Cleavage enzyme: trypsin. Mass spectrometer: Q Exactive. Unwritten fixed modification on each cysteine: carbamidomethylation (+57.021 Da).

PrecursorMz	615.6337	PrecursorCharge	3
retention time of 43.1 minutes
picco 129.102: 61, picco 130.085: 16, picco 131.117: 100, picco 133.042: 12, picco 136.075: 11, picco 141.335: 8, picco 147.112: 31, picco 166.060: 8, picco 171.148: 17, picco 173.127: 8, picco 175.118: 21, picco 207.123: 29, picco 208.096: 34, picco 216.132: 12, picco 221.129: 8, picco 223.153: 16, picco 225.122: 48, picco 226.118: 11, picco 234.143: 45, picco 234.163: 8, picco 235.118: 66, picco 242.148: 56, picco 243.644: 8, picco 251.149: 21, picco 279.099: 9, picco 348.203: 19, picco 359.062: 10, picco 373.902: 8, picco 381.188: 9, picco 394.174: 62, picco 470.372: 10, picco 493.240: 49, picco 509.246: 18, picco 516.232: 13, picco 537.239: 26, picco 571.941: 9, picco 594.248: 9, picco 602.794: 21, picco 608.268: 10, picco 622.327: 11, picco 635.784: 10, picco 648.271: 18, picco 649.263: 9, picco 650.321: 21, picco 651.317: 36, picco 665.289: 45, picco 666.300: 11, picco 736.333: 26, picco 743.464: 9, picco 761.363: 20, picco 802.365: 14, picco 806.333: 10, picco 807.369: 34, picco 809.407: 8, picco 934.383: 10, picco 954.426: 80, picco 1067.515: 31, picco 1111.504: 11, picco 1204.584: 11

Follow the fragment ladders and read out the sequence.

The precursor m/z of 615.6337 at charge 3+ translates to a neutral mass of 1843.879 Da.

y ladder, starting at 19.018 for water plus a proton, read from the C-terminus:
y1 147.112: +128.094 = K
y2 234.143: +87.031 = S
y3 394.174: +160.031 = C(+57.02)
y4 493.240: +99.066 = V
y5 608.268: +115.028 = D
y6 665.289: +57.021 = G
y7 736.333: +71.044 = A
y8 807.369: +71.036 = A
y9 954.426: +147.057 = F
y10 1067.515: +113.089 = L/I
y11 1204.584: +137.069 = H
Gap from the last y ion to MH+: 640.30 = an unresolved gap

That gives {640.30}HLFAAGDVCSK; these steps do not settle the rest. L stands for leucine or isoleucine, which have the same mass.

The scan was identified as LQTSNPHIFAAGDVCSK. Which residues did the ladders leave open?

640.30 Da is LQTSNP, whose residues add up to 640.318.
Peptide mass: 1843.889 Da (calculated).

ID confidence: 99%
Fragment matches: 129.10: y1-H2O+, 130.09: y1-NH3+, 133.04: Imm-C(cam), 147.11: y1+, 207.12: int. PH-CO, 216.13: y2-H2O+, 223.15: int. HI-CO, 225.12: b2-NH3+, 234.14: y2+, 235.12: int. PH, 242.15: b2+, 251.15: int. HI, 348.20: int. PHI, 394.17: y3+, 493.24: y4+, 602.79: y11++, 608.27: y5+, 648.27: y6-NH3+, 651.32: y12++, 665.29: y6+, 736.33: y7+, 761.36: b7-NH3+, 802.37: y15++, 807.37: y8+, 954.43: y9+, 1067.52: y10+, 1204.58: y11+